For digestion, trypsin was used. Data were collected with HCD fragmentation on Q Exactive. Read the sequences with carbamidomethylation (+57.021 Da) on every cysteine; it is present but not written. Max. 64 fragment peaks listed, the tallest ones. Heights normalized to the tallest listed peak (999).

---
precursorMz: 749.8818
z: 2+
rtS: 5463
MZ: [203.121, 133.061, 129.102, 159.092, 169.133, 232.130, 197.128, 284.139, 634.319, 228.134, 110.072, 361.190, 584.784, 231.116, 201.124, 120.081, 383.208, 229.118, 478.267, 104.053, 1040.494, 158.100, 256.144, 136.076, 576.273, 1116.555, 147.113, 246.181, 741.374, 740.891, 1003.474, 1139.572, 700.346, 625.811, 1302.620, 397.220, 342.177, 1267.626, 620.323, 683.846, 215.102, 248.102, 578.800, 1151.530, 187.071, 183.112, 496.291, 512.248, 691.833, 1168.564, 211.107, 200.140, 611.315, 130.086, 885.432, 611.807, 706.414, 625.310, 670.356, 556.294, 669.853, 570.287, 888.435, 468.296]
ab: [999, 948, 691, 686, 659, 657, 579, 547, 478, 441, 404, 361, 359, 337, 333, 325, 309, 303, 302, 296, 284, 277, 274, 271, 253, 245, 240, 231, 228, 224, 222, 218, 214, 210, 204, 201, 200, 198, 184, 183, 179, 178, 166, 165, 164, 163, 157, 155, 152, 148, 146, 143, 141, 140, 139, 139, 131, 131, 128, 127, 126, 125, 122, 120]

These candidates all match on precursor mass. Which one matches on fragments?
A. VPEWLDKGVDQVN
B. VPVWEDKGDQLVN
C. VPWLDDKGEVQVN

C
Matched b and y ions by option: 11 for A, 10 for B and 17 for C.

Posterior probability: 99%
What each peak is: 133.06 = y1 +N; 232.13 = y2 +V; 888.44 = y8; 1003.47 = y9 +D; 1116.56 = y10 +L; 1302.62 = y11 +W; 700.35 = y12(2+) +P; 197.13 = b2 +VP; 383.21 = b3 +W; 496.29 = b4 +L; 611.32 = b5 +D; 1040.49 = b9; 1139.57 = b10 +V; 570.29 = b10(2+); 1267.63 = b11 +Q; 634.32 = b11(2+); 683.85 = b12(2+) +V; 215.10 = y2-17; 342.18 = y3-18; 691.83 = y12-17(2+); 512.25 = b9-17(2+); 625.31 = b11-18(2+); 625.81 = b11-17(2+); 169.13 = a2; 468.30 = a4; 741.37 = parent-17(2+); 187.07 = GE internal; 200.14 = VQ-28 internal; 201.12 = LD-28 internal; 228.13 = VQ internal; 229.12 = LD internal; 256.14 = PW-28 internal; 284.14 = PW internal; 397.22 = PWL internal; 159.09 = imm. W